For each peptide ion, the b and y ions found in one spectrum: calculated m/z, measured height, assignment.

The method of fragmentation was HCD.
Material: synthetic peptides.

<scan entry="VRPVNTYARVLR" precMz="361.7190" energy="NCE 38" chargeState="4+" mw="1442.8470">
<ions>
  <pt mz="175.12" y="10000" ann="y1"/>
  <pt mz="256.18" y="6040" ann="b2"/>
  <pt mz="272.19" y="958" ann="y4++"/>
  <pt mz="288.20" y="2910" ann="y2"/>
  <pt mz="307.71" y="7778" ann="y5++"/>
  <pt mz="353.23" y="1954" ann="b3"/>
  <pt mz="387.27" y="4302" ann="y3"/>
  <pt mz="389.24" y="5591" ann="y6++"/>
  <pt mz="439.76" y="3596" ann="y7++"/>
  <pt mz="448.93" y="380" ann="y11+++"/>
  <pt mz="452.30" y="4229" ann="b4"/>
  <pt mz="496.79" y="1642" ann="y8++"/>
  <pt mz="546.32" y="589" ann="y9++"/>
  <pt mz="566.34" y="2233" ann="b5"/>
  <pt mz="594.85" y="362" ann="y10++"/>
  <pt mz="614.41" y="225" ann="y5"/>
  <pt mz="667.39" y="161" ann="b6"/>
  <pt mz="777.47" y="141" ann="y6"/>
  <pt mz="1057.59" y="159" ann="b9"/>
</ions>
</scan>

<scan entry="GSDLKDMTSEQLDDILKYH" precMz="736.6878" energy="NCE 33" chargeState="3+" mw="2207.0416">
<ions>
  <pt mz="145.06" y="1050" ann="b2"/>
  <pt mz="156.08" y="10000" ann="y1"/>
  <pt mz="260.09" y="3616" ann="b3"/>
  <pt mz="280.66" y="121" ann="y4++"/>
  <pt mz="319.14" y="6572" ann="y2"/>
  <pt mz="337.21" y="467" ann="y5++"/>
  <pt mz="373.17" y="1722" ann="b4"/>
  <pt mz="374.17" y="169" ann="b7++"/>
  <pt mz="394.72" y="1076" ann="y6++"/>
  <pt mz="424.69" y="236" ann="b8++"/>
  <pt mz="447.24" y="4985" ann="y3"/>
  <pt mz="452.23" y="1209" ann="y7++"/>
  <pt mz="468.21" y="264" ann="b9++"/>
  <pt mz="501.27" y="540" ann="b5"/>
  <pt mz="508.77" y="1006" ann="y8++"/>
  <pt mz="532.73" y="550" ann="b10++"/>
  <pt mz="560.32" y="5127" ann="y4"/>
  <pt mz="572.80" y="392" ann="y9++"/>
  <pt mz="596.76" y="472" ann="b11++"/>
  <pt mz="616.29" y="1759" ann="b6"/>
  <pt mz="637.32" y="198" ann="y10++"/>
  <pt mz="653.30" y="273" ann="b12++"/>
  <pt mz="673.40" y="1886" ann="y5"/>
  <pt mz="680.84" y="439" ann="y11++"/>
  <pt mz="731.36" y="622" ann="y12++"/>
  <pt mz="747.33" y="2021" ann="b7"/>
  <pt mz="768.33" y="248" ann="b14++"/>
  <pt mz="788.43" y="2151" ann="y6"/>
  <pt mz="796.88" y="197" ann="y13++"/>
  <pt mz="848.38" y="2306" ann="b8"/>
  <pt mz="854.40" y="660" ann="y14++"/>
  <pt mz="903.46" y="4824" ann="y7"/>
  <pt mz="918.45" y="823" ann="y15++"/>
  <pt mz="935.41" y="1714" ann="b9"/>
  <pt mz="974.99" y="87" ann="y16++"/>
  <pt mz="1016.54" y="2258" ann="y8"/>
  <pt mz="1026.99" y="110" ann="b18++"/>
  <pt mz="1032.50" y="148" ann="y17++"/>
  <pt mz="1064.46" y="2043" ann="b10"/>
  <pt mz="1144.60" y="408" ann="y9"/>
  <pt mz="1192.52" y="1628" ann="b11"/>
  <pt mz="1273.64" y="179" ann="y10"/>
  <pt mz="1305.60" y="159" ann="b12"/>
  <pt mz="1360.67" y="210" ann="y11"/>
  <pt mz="1420.63" y="100" ann="b13"/>
  <pt mz="1535.65" y="397" ann="b14"/>
  <pt mz="1648.74" y="93" ann="b15"/>
  <pt mz="1761.82" y="99" ann="b16"/>
</ions>
</scan>

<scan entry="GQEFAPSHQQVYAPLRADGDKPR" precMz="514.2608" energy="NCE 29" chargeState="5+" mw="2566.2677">
<ions>
  <pt mz="175.12" y="658" ann="y1"/>
  <pt mz="186.09" y="4392" ann="b2"/>
  <pt mz="258.15" y="330" ann="y4++"/>
  <pt mz="272.17" y="1085" ann="y2"/>
  <pt mz="286.66" y="1146" ann="y5++"/>
  <pt mz="315.13" y="973" ann="b3"/>
  <pt mz="375.54" y="1902" ann="y10+++"/>
  <pt mz="399.22" y="265" ann="y11+++"/>
  <pt mz="400.27" y="2676" ann="y3"/>
  <pt mz="453.58" y="499" ann="y12+++"/>
  <pt mz="562.81" y="9028" ann="y10++"/>
  <pt mz="572.32" y="1229" ann="y5"/>
  <pt mz="598.33" y="5693" ann="y11++"/>
  <pt mz="617.66" y="2330" ann="y16+++"/>
  <pt mz="646.67" y="1351" ann="y17+++"/>
  <pt mz="679.02" y="9941" ann="y18+++"/>
  <pt mz="679.86" y="10000" ann="y12++"/>
  <pt mz="702.70" y="4402" ann="y19+++"/>
  <pt mz="729.40" y="2087" ann="y13++"/>
  <pt mz="793.43" y="1450" ann="y14++"/>
  <pt mz="857.46" y="1049" ann="y15++"/>
</ions>
</scan>

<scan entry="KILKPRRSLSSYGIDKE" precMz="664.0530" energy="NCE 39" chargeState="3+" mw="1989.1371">
<ions>
  <pt mz="148.06" y="6816" ann="y1"/>
  <pt mz="242.19" y="2060" ann="b2"/>
  <pt mz="276.16" y="2719" ann="y2"/>
  <pt mz="355.27" y="877" ann="b3"/>
  <pt mz="391.18" y="871" ann="y3"/>
  <pt mz="483.37" y="512" ann="b4"/>
  <pt mz="633.90" y="328" ann="b11++"/>
  <pt mz="715.44" y="458" ann="b12++"/>
  <pt mz="743.95" y="8684" ann="b13++"/>
  <pt mz="800.49" y="1507" ann="b14++"/>
  <pt mz="858.00" y="10000" ann="b15++"/>
  <pt mz="874.99" y="681" ann="y15++"/>
  <pt mz="922.05" y="429" ann="b16++"/>
  <pt mz="931.53" y="517" ann="y16++"/>
</ions>
</scan>

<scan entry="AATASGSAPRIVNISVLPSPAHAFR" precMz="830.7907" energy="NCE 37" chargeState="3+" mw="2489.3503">
<ions>
  <pt mz="143.08" y="673" ann="b2"/>
  <pt mz="175.12" y="1284" ann="y1"/>
  <pt mz="244.13" y="1005" ann="b3"/>
  <pt mz="265.65" y="226" ann="y4++"/>
  <pt mz="315.17" y="443" ann="b4"/>
  <pt mz="322.19" y="322" ann="y2"/>
  <pt mz="349.69" y="891" ann="y6++"/>
  <pt mz="393.21" y="421" ann="y7++"/>
  <pt mz="402.20" y="189" ann="b5"/>
  <pt mz="441.73" y="659" ann="y8++"/>
  <pt mz="530.28" y="421" ann="y4"/>
  <pt mz="598.82" y="219" ann="b13++"/>
  <pt mz="601.32" y="419" ann="y5"/>
  <pt mz="698.37" y="1820" ann="y6"/>
  <pt mz="785.41" y="920" ann="y7"/>
  <pt mz="882.46" y="10000" ann="y8"/>
  <pt mz="937.54" y="639" ann="y17++"/>
  <pt mz="995.54" y="1919" ann="y9"/>
  <pt mz="1016.58" y="485" ann="y19++"/>
  <pt mz="1045.09" y="1338" ann="y20++"/>
  <pt mz="1082.60" y="748" ann="b12"/>
  <pt mz="1088.60" y="1827" ann="y21++"/>
  <pt mz="1094.61" y="488" ann="y10"/>
  <pt mz="1124.12" y="941" ann="y22++"/>
  <pt mz="1174.65" y="411" ann="y23++"/>
  <pt mz="1181.64" y="948" ann="y11"/>
  <pt mz="1196.64" y="462" ann="b13"/>
  <pt mz="1495.82" y="244" ann="b16"/>
</ions>
</scan>

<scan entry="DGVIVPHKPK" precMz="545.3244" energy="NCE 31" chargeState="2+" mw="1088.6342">
<ions>
  <pt mz="147.11" y="1888" ann="y1"/>
  <pt mz="173.06" y="496" ann="b2"/>
  <pt mz="244.17" y="2059" ann="y2"/>
  <pt mz="272.12" y="6499" ann="b3"/>
  <pt mz="303.69" y="1597" ann="y5++"/>
  <pt mz="372.26" y="1208" ann="y3"/>
  <pt mz="385.21" y="3992" ann="b4"/>
  <pt mz="409.77" y="488" ann="y7++"/>
  <pt mz="459.30" y="797" ann="y8++"/>
  <pt mz="484.28" y="831" ann="b5"/>
  <pt mz="487.81" y="975" ann="y9++"/>
  <pt mz="509.32" y="648" ann="y4"/>
  <pt mz="606.37" y="10000" ann="y5"/>
  <pt mz="705.44" y="2661" ann="y6"/>
  <pt mz="818.52" y="3467" ann="y7"/>
</ions>
</scan>